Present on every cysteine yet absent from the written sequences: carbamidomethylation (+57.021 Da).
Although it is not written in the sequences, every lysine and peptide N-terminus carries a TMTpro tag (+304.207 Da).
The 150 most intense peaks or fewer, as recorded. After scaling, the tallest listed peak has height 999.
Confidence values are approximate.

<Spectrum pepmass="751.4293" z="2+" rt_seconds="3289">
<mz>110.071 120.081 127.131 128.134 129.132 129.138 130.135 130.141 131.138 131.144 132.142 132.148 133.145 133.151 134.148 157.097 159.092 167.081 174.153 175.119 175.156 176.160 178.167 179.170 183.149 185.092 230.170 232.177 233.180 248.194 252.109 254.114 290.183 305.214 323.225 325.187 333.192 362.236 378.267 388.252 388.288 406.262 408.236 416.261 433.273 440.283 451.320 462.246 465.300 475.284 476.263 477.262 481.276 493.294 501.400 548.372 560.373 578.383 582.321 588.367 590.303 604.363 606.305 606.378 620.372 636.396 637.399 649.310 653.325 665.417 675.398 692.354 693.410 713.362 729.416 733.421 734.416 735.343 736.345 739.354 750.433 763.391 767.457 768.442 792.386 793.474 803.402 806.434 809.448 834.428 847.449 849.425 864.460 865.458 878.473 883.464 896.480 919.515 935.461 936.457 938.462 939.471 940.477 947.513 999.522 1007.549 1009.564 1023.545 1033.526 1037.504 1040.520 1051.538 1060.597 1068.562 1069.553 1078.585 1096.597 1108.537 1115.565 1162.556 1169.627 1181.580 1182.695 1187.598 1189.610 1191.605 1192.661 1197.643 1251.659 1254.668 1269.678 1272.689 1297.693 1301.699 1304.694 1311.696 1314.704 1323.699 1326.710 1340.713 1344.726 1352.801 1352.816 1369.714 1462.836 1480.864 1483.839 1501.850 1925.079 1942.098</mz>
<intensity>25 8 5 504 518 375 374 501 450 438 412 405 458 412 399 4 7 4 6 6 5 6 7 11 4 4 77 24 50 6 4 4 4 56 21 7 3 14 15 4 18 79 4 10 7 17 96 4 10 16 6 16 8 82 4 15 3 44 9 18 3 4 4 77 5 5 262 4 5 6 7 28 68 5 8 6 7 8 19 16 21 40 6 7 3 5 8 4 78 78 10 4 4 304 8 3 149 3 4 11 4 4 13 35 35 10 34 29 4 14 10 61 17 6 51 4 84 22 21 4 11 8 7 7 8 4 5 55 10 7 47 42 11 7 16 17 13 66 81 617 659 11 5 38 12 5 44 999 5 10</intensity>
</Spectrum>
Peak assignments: 451.32 -> y1, 637.40 -> y2, 809.45 -> y4, 896.48 -> y5, 1009.56 -> y6, 1096.60 -> y7, 406.26 -> b1, 493.29 -> b2, 606.38 -> b3, 693.41 -> b4, 865.46 -> b6, 1051.54 -> b7, 620.37 -> y2-NH3, 734.42 -> y3-H2O, 878.47 -> y5-H2O, 1078.59 -> y7-H2O, 475.28 -> b2-H2O, 588.37 -> b3-H2O, 675.40 -> b4-H2O, 847.45 -> b6-H2O, 1033.53 -> b7-H2O, 378.27 -> a1, 465.30 -> a2, 578.38 -> a3, 665.42 -> a4, 1023.55 -> a7, 1501.85 -> parent, 159.09 -> Imm-W, 305.21 -> whole tag, 127.13 -> reporter ion, 128.13 -> reporter ion, 129.13 -> reporter ion, 129.14 -> reporter ion, 130.14 -> reporter ion, 130.14 -> reporter ion, 131.14 -> reporter ion, 131.14 -> reporter ion, 132.14 -> reporter ion, 132.15 -> reporter ion, 133.15 -> reporter ion, 133.15 -> reporter ion, 134.15 -> reporter ion
Best match: TSISGN[Deamidated]WK
Confidence in the match: almost certain
Theoretical neutral mass: 1500.8433 Da
Bond coverage: 6 of 7
Order taken from the database: G5-N6

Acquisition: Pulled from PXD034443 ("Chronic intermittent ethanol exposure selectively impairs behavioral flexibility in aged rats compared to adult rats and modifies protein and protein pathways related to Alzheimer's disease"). Source organism: Rattus norvegicus. Experimental condition: material: hippocampus; time: aged (70 weeks old at start); tmt mix: ethanol gavage and water gavage rats; fraction: 7. Peptides were produced with trypsin as the protease. Instrument = Q Exactive HF.